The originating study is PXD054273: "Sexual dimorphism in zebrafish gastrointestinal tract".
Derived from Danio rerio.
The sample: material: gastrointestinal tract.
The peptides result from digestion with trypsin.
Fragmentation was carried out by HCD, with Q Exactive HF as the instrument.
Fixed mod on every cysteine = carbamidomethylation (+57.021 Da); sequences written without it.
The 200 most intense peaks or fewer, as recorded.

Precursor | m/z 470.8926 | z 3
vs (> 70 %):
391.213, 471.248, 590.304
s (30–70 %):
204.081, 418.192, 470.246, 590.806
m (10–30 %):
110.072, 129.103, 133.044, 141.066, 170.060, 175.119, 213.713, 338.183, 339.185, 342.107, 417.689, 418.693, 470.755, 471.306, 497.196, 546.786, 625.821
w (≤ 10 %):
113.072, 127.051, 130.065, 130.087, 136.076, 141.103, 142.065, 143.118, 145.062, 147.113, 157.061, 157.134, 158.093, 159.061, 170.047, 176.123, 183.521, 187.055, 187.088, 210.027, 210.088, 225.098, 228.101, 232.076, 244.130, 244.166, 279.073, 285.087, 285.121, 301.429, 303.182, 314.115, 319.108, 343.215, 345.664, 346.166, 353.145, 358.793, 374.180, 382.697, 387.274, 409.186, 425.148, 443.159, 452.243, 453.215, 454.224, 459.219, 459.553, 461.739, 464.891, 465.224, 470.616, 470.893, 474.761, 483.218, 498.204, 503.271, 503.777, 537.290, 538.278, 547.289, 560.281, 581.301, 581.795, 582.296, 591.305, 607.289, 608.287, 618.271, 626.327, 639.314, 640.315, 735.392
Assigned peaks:
590.304: y12^2+
204.081: a2
590.806: y12^2+ M+1
546.786: y11^2+
625.821: y13^2+
175.119: y1
133.044: a1
110.072: Imm-H
503.271: y10^2+
232.076: b2
626.327: y13^2+ M+1
547.289: y11^2+ M+1
581.301: y12-H2O^2+
735.392: y7
464.891: prec-H2O^3+
581.795: y12-NH3^2+
474.761: y9^2+
537.290: y5
465.224: prec-H2O^3+ M+1
591.305: y12^2+ M+2
582.296: y12-NH3^2+ M+1
538.278: y11-NH3^2+
319.108: b3
470.893: prec^3+
158.093: y1-NH3
503.777: y10^2+ M+1
176.123: y1 M+1
Assignment: CASSGGRPTPHAGR [0.99]
Modified residues: only the fixed ones; Intensity explained: 33%; Bonds covered: 8 of 13; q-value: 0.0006; Protein match: Acid sphingomyelinase-like phosphodiesterase (smpdl3b, A0A8M1P530); Location: 48-61; Taxon: Danio rerio; Precursor neutral mass: 1409.656 Da; Order taken from the database: G6-R7, P8-T9, P10-G13